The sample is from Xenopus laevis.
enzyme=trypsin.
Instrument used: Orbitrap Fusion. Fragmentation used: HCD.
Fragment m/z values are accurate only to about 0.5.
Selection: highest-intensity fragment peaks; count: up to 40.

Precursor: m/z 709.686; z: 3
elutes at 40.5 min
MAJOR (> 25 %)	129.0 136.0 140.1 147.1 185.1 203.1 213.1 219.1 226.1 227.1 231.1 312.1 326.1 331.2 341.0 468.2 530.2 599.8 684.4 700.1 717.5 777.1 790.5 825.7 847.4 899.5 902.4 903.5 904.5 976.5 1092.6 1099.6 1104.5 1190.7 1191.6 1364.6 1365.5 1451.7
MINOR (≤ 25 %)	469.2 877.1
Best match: ETVFAKSPYQEYTDHLAK, probability 99%
PTMs: none
Chemical formula: C97H143N23O31
Bonds covered: 13 of 17
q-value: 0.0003
Neutral mass: 2126.036 Da
Peak assignments: y1-H2O (129.0), Y immonium (136.0), b2-H2O (213.1), y15^2+ (899.5), b2 (231.1), y6 (684.4), y14^2+ (825.7), y1 (147.1), y8 (976.5), b3-H2O (312.1), y7 (847.4), y13^2+ (790.5), a2 (203.1), y11 (1364.6), y3 (331.2), y4 (468.2), b5-H2O (530.2), y11 M+1 (1365.5), b15^3+ (599.8), y12 (1451.7), y9 (1104.5)